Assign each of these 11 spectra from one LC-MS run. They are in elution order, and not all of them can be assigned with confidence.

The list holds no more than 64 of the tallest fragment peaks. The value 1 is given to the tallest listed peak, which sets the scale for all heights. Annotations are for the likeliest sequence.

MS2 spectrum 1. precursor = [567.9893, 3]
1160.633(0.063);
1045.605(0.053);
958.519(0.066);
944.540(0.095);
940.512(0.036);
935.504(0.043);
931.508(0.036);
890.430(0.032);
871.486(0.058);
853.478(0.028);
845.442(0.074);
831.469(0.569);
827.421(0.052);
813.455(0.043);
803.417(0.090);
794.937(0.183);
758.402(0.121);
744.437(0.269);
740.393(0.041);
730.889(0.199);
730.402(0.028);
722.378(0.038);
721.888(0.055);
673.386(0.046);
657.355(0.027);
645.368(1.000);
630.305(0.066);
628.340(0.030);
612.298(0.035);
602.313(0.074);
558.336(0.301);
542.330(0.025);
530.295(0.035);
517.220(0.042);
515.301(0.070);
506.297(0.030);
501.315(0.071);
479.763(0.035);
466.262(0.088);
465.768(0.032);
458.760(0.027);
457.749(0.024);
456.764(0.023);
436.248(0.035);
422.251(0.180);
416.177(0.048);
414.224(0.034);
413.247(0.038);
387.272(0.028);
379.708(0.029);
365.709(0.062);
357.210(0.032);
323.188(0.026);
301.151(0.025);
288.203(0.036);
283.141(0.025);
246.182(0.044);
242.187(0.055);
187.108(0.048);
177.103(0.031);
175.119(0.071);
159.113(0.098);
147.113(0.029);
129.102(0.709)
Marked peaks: y1 +R (175.119), y2 +L (288.203), y3 +V (387.272), y4 +N (501.315), y5 +G (558.336), y6 +S (645.368), y6++ (323.188), y7 +V (744.437), y8 +S (831.469), y10 +TI (1045.605), y11 +D (1160.633), y14++ +DGK (730.889), y15++ +K (794.937), y15+++ (530.295), b2 +IK (242.187), b3 +D (357.210), b5 +GK (542.330), b6 +D (657.355), b7 +T (758.402), b7++ (379.708), b8 +I (871.486), b8++ (436.248), b9 +S (958.519), b9++ (479.763), y6-NH3 (628.340), y8-H2O (813.455), y14-H2O++ (721.888), y14-NH3++ (722.378), b7-H2O (740.393), b8-H2O (853.478), b9-H2O (940.512), SV-CO internal (159.113), SV internal (187.108), KDG internal (301.151), DGKD internal (416.177)
Ranked matches:
1. IKDGKDTISVSGNVLR (confidence 99%)
Elemental formula: C72H128N22O25 | Calculated monoisotopic mass: 1700.9421 Da | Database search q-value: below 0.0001 | Organism: Cellulophaga lytica | Precursor neutral mass: 1700.946 Da

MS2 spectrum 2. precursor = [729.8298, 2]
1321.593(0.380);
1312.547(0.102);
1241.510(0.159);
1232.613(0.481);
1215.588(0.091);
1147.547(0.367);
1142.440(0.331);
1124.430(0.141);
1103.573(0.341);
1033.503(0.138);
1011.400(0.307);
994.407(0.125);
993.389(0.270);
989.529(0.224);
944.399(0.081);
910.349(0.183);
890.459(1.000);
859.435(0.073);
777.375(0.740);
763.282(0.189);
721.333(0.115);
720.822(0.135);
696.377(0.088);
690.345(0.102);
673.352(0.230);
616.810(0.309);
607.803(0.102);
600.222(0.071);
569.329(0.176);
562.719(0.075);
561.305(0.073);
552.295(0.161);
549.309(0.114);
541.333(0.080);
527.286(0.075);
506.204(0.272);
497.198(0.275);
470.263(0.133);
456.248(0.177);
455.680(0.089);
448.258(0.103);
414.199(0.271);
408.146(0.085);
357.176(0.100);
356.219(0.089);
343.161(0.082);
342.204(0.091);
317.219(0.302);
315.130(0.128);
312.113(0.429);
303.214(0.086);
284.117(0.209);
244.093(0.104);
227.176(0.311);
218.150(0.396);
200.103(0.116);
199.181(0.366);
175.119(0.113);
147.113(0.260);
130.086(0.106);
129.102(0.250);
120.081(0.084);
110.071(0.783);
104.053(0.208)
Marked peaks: y1 +K (147.113), y2 +A (218.150), y3 +V (317.219), y4 +M (448.258), y5 +T (549.309), y6 +F (696.377), y7 +Y (859.435), y9 +SS (1033.503), y10 +N (1147.547), y11 +C[+71.0371] (1321.593), b2 +HC[+71.0371] (312.113), b5 +NSS (600.222), b6 +Y (763.282), b7 +F (910.349), b7++ (455.680), b8 +T (1011.400), b8++ (506.204), b9 +M (1142.440), b10 +V (1241.510), b11 +A (1312.547), y1-H2O (129.102), y1-NH3 (130.086), b3-H2O (408.146), b8-H2O (993.389), b8-H2O++ (497.198), b9-H2O (1124.430), b9-H2O++ (562.719), a2 (284.117), precursor-H2O++ (720.822), imm. M (104.053), imm. H (110.071), imm. F (120.081)
Ranked matches:
1. HC[+71.0371]NSSYFTMVAK (confidence 90%)
Organism: Cellulophaga lytica | Precursor neutral mass: 1457.645 Da
Apparently also in the isolation window: ILENVISEEEKR, 2+, precursor 729.89. Ions: y1 (175.119), b2 (227.176), y2 (303.214), b3 (356.219), b4 (470.263), b5 (569.329), y5 (690.345), y6 (777.375), y7 (890.459), y8 (989.529), y9 (1103.573), y10 (1232.613)

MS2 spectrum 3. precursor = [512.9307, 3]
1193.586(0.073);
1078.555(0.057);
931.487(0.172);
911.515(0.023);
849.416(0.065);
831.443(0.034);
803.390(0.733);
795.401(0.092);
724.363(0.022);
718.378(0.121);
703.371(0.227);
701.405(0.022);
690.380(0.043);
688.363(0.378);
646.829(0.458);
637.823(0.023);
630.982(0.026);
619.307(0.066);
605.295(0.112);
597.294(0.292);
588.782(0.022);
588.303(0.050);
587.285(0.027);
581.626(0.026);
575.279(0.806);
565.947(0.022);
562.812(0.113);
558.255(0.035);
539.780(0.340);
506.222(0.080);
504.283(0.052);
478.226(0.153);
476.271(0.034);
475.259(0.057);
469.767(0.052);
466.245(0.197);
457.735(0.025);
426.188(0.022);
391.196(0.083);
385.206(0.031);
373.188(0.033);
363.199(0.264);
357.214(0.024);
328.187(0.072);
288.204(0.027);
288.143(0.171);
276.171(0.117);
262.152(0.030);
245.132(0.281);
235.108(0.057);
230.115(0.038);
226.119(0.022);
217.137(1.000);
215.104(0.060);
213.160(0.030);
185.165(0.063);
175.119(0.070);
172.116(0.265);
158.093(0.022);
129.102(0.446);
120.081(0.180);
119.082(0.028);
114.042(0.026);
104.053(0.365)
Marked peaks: y1 +R (175.119), y2 +S (262.152), y3 +T (363.199), y4 +D (478.226), y5 +P (575.279), y5++ (288.143), y6 +L (688.363), y7 +D (803.390), y8 +K (931.487), y8++ (466.245), y9 +F (1078.555), y9++ (539.780), y10 +D (1193.586), y10++ (597.294), y11++ +V (646.829), y12++ +L (703.371), b2 +ML (245.132), b7 (849.416), y1-NH3 (158.093), y5-NH3 (558.255), y8-NH3++ (457.735), y10-NH3++ (588.782), y11-H2O++ (637.823), a2 (217.137), LV-CO internal (185.165), LV internal (213.160), VD internal (215.104), FK internal (276.171), LVD internal (328.187), KDL internal (357.214), DFK internal (391.196), LVDF internal (475.259), FKDL internal (504.283), DFKD internal (506.222), imm. M (104.053), imm. F (120.081)
Ranked matches:
1. MLVDFKDLPDTSR (confidence 99%)
Elemental formula: C67H109N17O22S | Calculated monoisotopic mass: 1535.7654 Da | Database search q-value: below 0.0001 | Organism: Cellulophaga lytica | Precursor neutral mass: 1535.770 Da

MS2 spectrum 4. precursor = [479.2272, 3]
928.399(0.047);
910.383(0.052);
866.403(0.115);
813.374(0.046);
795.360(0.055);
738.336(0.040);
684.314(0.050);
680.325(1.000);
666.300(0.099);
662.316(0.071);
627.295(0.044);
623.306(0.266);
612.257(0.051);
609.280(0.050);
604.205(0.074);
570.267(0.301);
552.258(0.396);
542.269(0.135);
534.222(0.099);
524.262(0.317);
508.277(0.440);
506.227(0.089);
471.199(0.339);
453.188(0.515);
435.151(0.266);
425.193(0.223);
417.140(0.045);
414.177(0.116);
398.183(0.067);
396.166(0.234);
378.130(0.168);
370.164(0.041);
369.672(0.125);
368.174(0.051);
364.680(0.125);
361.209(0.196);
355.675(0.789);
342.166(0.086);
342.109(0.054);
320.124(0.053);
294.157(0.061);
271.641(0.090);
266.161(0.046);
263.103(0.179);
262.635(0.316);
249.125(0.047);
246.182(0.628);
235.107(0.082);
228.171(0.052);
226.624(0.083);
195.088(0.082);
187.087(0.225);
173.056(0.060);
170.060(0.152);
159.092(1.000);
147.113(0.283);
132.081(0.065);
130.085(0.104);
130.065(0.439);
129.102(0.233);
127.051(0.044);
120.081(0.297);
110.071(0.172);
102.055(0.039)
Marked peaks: y1 +K (147.113), y2 +V (246.182), y3 +D (361.209), y4 +F (508.277), y5 +D (623.306), y6 +G (680.325), y7 +W (866.403), b3 +EFH (414.177), b4 +G (471.199), b5 +V (570.267), b7 +WG (813.374), b8 +D (928.399), y1-H2O (129.102), y1-NH3 (130.085), y2-H2O (228.171), y6-H2O (662.316), y7-NH3++ (425.193), b3-H2O (396.166), b4-H2O (453.188), b5-H2O (552.258), b6-H2O (738.336), b6-H2O++ (369.672), b7-H2O (795.360), b7-H2O++ (398.183), b8-H2O (910.383), a1 (102.055), a2 (249.125), a5 (542.269), GD internal (173.056), HG internal (195.088), DF-CO internal (235.107), DF internal (263.103), HGV internal (294.157), GDF internal (320.124), DFD internal (378.130), GDFD internal (435.151), imm. H (110.071), imm. F (120.081), imm. W (159.092)
Ranked matches:
1. EFHGVWGDFDVK (confidence 99%)
Elemental formula: C68H90N16O19 | Calculated monoisotopic mass: 1434.6568 Da | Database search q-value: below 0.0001 | Organism: Cellulophaga lytica | Precursor neutral mass: 1434.660 Da

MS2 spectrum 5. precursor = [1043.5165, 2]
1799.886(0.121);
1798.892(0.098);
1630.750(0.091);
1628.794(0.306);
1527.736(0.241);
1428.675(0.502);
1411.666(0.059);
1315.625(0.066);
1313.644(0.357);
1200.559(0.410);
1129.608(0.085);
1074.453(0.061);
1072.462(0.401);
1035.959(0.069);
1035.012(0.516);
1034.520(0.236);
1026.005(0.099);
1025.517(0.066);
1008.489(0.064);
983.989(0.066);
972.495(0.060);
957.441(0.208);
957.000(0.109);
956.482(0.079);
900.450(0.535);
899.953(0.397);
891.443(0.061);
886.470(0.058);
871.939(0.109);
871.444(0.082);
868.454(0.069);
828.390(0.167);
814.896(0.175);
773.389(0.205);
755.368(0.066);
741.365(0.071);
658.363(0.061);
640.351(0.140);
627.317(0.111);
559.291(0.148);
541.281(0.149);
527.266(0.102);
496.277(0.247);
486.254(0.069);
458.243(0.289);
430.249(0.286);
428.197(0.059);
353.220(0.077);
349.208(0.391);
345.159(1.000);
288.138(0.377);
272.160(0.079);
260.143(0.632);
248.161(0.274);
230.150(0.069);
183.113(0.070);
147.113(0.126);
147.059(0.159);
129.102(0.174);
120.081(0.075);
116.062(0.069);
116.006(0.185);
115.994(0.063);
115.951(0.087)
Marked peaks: y1 +K (147.113), y2 +T (248.161), y3 +T (349.208), y4 +F (496.277), y5 +M (627.317), y6 +N (741.365), y7 +S (828.390), y8 +E (957.441), y9 +D (1072.462), y10 +K (1200.559), y11 +L (1313.644), y12 +D (1428.675), y13 +V (1527.736), y14 +T (1628.794), y14++ (814.896), y15++ +L (871.444), y16 +G (1798.892), y16++ (899.953), y17++ +L (956.482), b2 +C[+71.0371]L (288.138), b3 +G (345.159), b4 +L (458.243), b5 +T (559.291), b6 +V (658.363), b7 +D (773.389), b8 +L (886.470), y1-H2O (129.102), y2-H2O (230.150), y16-NH3++ (891.443), b5-H2O (541.281), b6-H2O (640.351), b7-H2O (755.368), b8-H2O (868.454), a1 (147.059), a2 (260.143), a4 (430.249), precursor-H2O++ (1034.520), precursor-NH3++ (1035.012), GLT internal (272.160), LKDE internal (486.254), imm. F (120.081), y15++ 13C (871.939), y16++ 13C (900.450), y16 13C (1799.886)
Ranked matches:
1. C[+71.0371]LGLTVDLKDESNMFTTK (confidence 90%)
Organism: Cellulophaga lytica | Precursor neutral mass: 2085.018 Da

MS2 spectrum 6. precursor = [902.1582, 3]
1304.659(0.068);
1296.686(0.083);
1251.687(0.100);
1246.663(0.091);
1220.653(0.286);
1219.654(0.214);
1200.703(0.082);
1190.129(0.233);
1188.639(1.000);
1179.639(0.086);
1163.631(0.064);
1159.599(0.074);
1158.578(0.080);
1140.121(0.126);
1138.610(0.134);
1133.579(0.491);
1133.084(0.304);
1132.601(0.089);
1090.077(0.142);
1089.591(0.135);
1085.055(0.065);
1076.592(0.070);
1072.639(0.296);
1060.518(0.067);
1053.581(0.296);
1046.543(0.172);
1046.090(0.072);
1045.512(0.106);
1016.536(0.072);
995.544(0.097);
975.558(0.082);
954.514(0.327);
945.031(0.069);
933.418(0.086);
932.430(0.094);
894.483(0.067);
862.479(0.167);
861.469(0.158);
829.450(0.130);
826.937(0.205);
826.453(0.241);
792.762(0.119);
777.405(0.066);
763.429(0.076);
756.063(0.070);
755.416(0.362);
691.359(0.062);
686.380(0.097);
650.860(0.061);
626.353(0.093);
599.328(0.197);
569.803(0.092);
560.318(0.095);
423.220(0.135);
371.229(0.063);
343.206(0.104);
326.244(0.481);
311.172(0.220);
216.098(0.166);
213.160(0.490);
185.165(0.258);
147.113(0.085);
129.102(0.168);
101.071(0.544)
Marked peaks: y1 +K (147.113), y3 +FE (423.220), y6 +NLI (763.429), y9 +PLV (1072.639), y10 +Q (1200.703), y16++ (894.483), y17++ +T (945.031), y18++ +T (995.544), y19++ +T (1046.090), y20++ +S (1089.591), y21++ +T (1140.121), y22++ +P (1188.639), y22+++ (792.762), b21++ (1085.055), y1-H2O (129.102), y22-H2O++ (1179.639), b3-H2O (311.172), b22-H2O++ (1132.601), b22-NH3++ (1133.084), imm. Q (101.071), b22-NH3++ 13C (1133.579)
Ranked matches:
1. ISQPTSTTTAATSEKQPLVNLIFEK (confidence 99%)
Elemental formula: C119H198N30O41 | Calculated monoisotopic mass: 2703.4331 Da | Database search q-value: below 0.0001 | Organism: Cellulophaga lytica | Precursor neutral mass: 2703.453 Da

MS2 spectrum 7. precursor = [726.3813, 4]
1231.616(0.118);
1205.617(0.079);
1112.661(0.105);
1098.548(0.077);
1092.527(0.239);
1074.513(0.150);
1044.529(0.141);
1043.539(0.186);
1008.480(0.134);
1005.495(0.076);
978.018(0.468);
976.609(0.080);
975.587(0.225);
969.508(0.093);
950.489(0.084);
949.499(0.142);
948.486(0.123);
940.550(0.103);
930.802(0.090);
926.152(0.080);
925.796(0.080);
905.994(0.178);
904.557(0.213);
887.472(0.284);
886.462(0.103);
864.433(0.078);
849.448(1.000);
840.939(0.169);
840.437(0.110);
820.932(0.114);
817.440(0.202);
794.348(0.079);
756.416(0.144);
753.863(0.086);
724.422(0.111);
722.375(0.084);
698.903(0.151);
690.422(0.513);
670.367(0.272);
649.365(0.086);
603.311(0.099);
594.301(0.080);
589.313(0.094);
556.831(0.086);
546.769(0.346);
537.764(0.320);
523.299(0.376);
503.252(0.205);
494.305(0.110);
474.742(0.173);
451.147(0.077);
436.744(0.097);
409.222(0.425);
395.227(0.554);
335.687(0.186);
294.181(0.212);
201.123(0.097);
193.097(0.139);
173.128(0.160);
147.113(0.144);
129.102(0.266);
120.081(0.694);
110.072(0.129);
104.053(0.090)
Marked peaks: y1 +K (147.113), y2 +F (294.181), y3 +T (395.227), y4 +V (494.305), y6 +PV (690.422), y8 +TI (904.557), y9 +A (975.587), y10 +H (1112.661), y10++ (556.831), y12++ +AN (649.365), y13++ +V (698.903), y14++ +D (756.416), y15++ +E (820.932), y16++ +G (849.448), y17++ +I (905.994), y18++ +S (949.499), y19++ +G (978.018), y20++ +M (1043.539), b5 (523.299), b6 +F (670.367), b6++ (335.687), b7 +F (817.440), b7++ (409.222), b8 +M (948.486), b8++ (474.742), b9 +G (1005.495), b9++ (503.252), b10 +S (1092.527), b10++ (546.769), b11 +I (1205.617), b11++ (603.311), b14++ +GED (753.863), y1-H2O (129.102), y16-H2O++ (840.437), y16-NH3++ (840.939), y19-NH3++ (969.508), b10-H2O (1074.513), b10-H2O++ (537.764), b11-H2O++ (594.301), b21-NH3++ (1098.548), LS-CO internal (173.128), LS internal (201.123), imm. M (104.053), imm. H (110.072), imm. F (120.081)
Ranked matches:
1. KGLSHFFMGSIGEDVANHATIPVVTFK (confidence 99%)
Elemental formula: C133H204N34O37S | Calculated monoisotopic mass: 2901.4847 Da | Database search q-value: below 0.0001 | Organism: Cellulophaga lytica | Precursor neutral mass: 2901.496 Da

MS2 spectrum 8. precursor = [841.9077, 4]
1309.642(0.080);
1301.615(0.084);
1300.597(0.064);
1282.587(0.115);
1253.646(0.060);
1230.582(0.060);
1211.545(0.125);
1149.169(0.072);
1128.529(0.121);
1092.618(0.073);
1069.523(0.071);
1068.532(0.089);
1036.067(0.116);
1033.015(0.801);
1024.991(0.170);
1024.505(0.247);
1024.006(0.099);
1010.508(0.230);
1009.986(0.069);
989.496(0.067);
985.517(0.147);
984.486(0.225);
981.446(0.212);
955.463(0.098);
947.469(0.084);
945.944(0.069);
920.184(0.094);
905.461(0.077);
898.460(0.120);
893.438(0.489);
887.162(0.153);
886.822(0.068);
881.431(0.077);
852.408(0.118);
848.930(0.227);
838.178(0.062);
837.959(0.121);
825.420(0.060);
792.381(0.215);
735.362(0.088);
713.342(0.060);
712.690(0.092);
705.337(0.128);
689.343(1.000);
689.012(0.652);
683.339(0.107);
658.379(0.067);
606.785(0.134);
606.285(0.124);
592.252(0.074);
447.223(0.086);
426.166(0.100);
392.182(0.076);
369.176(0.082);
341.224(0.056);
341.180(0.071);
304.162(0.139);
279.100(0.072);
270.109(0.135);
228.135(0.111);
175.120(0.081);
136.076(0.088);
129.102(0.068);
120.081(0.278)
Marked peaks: y1 +R (175.120), y2 +E (304.162), y11++ (735.362), y12++ +N (792.381), y13++ +I (848.930), y14++ +V (898.460), y16++ +GD (984.486), y17++ +P (1033.015), y17+++ (689.012), y18++ +A (1068.532), y18+++ (712.690), b5 (592.252), b6 +L (705.337), b7 +F (852.408), b8 +E (981.446), b9 +F (1128.529), b11 +TA (1300.597), y7-H2O (989.496), y15-NH3++ (947.469), y17-H2O++ (1024.006), y17-NH3++ (1024.505), b10-H2O (1211.545), b10-H2O++ (606.285), b11-H2O (1282.587), IN internal (228.135), PGD internal (270.109), PGDV internal (369.176), imm. F (120.081), imm. Y (136.076), b10-H2O++ 13C (606.785), y17+++ 13C (689.343)
Ranked matches:
1. SGFYHLFEFTAPGDVINGYELEFRRDER (confidence 99%)
Elemental formula: C154H218N40O46 | Calculated monoisotopic mass: 3363.5949 Da | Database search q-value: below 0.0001 | Organism: Cellulophaga lytica | Precursor neutral mass: 3363.602 Da

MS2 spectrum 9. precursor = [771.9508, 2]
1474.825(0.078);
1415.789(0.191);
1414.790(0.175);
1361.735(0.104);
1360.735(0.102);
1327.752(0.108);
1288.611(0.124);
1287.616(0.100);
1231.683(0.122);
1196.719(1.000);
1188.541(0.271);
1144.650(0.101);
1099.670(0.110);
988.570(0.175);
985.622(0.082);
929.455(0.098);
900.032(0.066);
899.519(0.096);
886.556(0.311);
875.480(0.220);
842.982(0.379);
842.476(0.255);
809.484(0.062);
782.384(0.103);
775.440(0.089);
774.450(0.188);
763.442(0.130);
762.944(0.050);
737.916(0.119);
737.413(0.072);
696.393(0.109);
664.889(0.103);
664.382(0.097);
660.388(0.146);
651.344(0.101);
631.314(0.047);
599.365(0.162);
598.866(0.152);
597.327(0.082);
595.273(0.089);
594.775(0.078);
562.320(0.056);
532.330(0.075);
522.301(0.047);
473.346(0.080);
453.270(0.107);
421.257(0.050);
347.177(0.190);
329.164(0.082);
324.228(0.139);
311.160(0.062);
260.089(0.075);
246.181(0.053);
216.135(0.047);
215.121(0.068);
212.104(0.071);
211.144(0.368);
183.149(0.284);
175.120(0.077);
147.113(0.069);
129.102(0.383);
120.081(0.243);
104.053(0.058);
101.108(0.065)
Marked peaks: y1 +R (175.120), y4 +MLL (532.330), y5 +Q (660.388), y7 +LL (886.556), y8 +V (985.622), y9 +N (1099.670), y10 +P (1196.719), y10++ (598.866), y11 +M (1327.752), y11++ (664.382), y12 +S (1414.790), b2 +KS (216.135), b3 +M (347.177), b3-H2O (329.164), a1 (101.108), precursor-H2O++ (762.944), precursor-NH3++ (763.442), imm. M (104.053), y10++ 13C (599.365), y11++ 13C (664.889), y12 13C (1415.789)
Ranked matches:
1. KSMPNVLLQMLLR (confidence 99%)
Elemental formula: C68H123N19O17S2 | Calculated monoisotopic mass: 1541.8786 Da | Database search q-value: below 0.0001 | Organism: Cellulophaga lytica | Precursor neutral mass: 1541.887 Da
Apparently also in the isolation window: LGIHTEMFSDGVLPLIESGVITGEDKVVK, 4+, precursor 771.67. Ions: y1 (147.113), y2 (246.181), b4 (421.257), y4 (473.346), b5 (522.301), b6 (651.344), b7 (782.384), y8 (875.480), b8 (929.455), y9 (988.570), b11 (1188.541), y12 (1231.683), y13 (1360.735)

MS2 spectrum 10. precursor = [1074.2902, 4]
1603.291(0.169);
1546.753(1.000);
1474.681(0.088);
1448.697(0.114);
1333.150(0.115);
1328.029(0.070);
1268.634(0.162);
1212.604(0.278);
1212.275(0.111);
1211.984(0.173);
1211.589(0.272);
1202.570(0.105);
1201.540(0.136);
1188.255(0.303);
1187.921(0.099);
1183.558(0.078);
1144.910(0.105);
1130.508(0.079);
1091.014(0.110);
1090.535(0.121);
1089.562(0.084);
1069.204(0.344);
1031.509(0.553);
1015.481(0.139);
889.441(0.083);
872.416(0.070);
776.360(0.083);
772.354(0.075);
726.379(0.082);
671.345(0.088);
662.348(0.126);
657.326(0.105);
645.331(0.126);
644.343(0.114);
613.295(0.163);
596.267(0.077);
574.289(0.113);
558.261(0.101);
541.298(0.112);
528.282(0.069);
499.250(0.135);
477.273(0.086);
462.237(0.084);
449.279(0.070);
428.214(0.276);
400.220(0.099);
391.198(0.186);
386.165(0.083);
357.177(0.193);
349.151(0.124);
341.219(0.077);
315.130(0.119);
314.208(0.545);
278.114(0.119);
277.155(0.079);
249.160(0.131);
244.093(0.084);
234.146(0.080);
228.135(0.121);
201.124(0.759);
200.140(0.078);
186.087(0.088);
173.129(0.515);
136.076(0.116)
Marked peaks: y2 +SK (234.146), y4 +FF (528.282), y5 +E (657.326), y6 +D (772.354), y8 +KD (1015.481), y9 +D (1130.508), y10 +A (1201.540), b2 +TV (201.124), b3 +L (314.208), a2 (173.129), LGG internal (228.135), AEN internal (315.130), NII internal (341.219), ENI internal (357.177), NAAE internal (386.165), AENI internal (428.214)
Ranked matches:
1. TVLHNAAENIIPVTM(+15.99)ELGGKSPNIFFPSVADKDDEFFSK (confidence 60%)
Precursor neutral mass: 4293.132 Da

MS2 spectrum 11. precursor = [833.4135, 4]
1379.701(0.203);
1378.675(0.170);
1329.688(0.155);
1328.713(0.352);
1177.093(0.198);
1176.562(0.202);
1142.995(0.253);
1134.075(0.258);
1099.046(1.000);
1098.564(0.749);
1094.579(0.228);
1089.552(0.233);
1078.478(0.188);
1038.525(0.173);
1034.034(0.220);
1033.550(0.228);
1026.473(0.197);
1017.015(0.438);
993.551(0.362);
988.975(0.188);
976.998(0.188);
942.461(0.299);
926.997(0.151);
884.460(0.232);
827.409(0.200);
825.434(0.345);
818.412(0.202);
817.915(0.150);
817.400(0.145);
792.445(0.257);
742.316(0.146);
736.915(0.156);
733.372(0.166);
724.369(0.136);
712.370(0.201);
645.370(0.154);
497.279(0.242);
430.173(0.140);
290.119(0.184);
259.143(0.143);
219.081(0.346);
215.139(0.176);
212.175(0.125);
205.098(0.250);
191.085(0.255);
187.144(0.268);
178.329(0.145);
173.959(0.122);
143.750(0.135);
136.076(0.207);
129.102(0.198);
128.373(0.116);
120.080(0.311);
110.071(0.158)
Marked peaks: y5 (712.370), y8 +PAI (993.551), y8++ (497.279), y9 +T (1094.579), y11 +SF (1328.713), y12++ +H (733.372), y16++ (976.998), y17++ +I (1033.550), b2 +M(+15.99)A (219.081), b3 +A (290.119), y12-H2O++ (724.369), y18-NH3++ (1089.552), b5-H2O (430.173), a2 (191.085), imm. H (110.071), imm. F (120.080), imm. Y (136.076)
Ranked matches:
1. M(+15.99)AAGTKPDYNAEITSWLHSFTPAINFYLR (confidence 90%)
Elemental formula: C153H224N38O44S | Calculated monoisotopic mass: 3329.6179 Da | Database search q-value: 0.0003 | Organism: Cellulophaga lytica | Precursor neutral mass: 3329.625 Da

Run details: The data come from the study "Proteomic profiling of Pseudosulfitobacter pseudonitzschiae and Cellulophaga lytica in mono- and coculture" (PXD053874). The study's record names Cellulophaga lytica and Pseudosulfitobacter pseudonitzschiae. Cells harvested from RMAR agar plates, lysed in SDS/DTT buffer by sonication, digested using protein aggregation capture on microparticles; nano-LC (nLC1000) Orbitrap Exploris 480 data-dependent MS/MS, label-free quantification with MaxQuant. Sample conditions: material: cells from agar colonies; medium: RMAR agar (1.2% agar). Digested with trypsin. Data were collected with HCD fragmentation on Orbitrap Exploris 480.